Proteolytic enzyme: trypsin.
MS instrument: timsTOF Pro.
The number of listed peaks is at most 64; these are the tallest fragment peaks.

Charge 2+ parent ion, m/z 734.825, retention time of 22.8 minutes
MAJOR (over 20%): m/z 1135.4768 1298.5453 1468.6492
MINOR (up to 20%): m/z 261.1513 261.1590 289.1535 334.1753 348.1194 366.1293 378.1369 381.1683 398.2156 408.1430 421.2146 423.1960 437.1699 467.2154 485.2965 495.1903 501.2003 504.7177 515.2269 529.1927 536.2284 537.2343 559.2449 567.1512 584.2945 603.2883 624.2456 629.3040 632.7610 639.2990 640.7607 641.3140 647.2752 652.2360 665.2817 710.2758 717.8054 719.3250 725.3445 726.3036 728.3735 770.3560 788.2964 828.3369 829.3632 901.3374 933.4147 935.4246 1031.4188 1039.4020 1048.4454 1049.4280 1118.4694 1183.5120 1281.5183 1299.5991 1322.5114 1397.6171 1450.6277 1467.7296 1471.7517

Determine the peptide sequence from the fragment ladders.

The precursor, m/z 734.825 with charge state 2+, has neutral mass 1467.635 Da.

y-ion ladder, read starting at the C-terminus, from H2O plus a proton (19.018):
y2 261.1590: +242.1412 = a gap that fits E + L/I, or K + N (order open)
y3 398.2156: +137.0566 = H
y4 584.2945: +186.0789 = W
y5 641.3140: +57.0195 = G
y6 770.3560: +129.0420 = E
y7 933.4147: +163.0587 = Y
y8 1048.4454: +115.0307 = D
y9 1135.4768: +87.0314 = S
y10 1298.5453: +163.0685 = Y
y11 1397.6171: +99.0718 = V
MH+ minus the last y ion: 71.03 = A

In the b series, reading runs from the N-terminus and begins at a proton (1.007):
b ion 334.1753: +333.1680 = a gap of unknown composition
b ion 421.2146: +87.0393 = S
b ion 536.2284: +115.0138 = D
b ion 828.3369: +292.1085 = a gap that fits E + Y (order open)

Together the steps give AVYSDYEGWH[242.1412 Da], with each open stretch written as its mass.

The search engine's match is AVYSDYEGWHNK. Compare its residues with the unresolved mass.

NK weighs 242.138, for the gap of 242.1412.
Peptide mass: 1467.642 Da (calculated).

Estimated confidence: confident, 99%
Assignments:
- 261.1590: y2
- 334.1753: b3
- 348.1194: internal YSD-H2O
- 366.1293: internal YSD
- 381.1683: internal GWH
- 398.2156: y3
- 421.2146: b4
- 467.2154: y7 2+
- 529.1927: internal YSDY
- 536.2284: b5
- 559.2449: y9-H2O 2+
- 584.2945: y4
- 640.7607: y10-H2O 2+
- 641.3140: y5
- 726.3036: prec-NH3 2+
- 770.3560: y6
- 828.3369: b7
- 933.4147: y7
- 1031.4188: y8-NH3
- 1048.4454: y8
- 1118.4694: y9-NH3
- 1135.4768: y9
- 1281.5183: y10-NH3
- 1298.5453: y10
- 1397.6171: y11
- 1468.6492: prec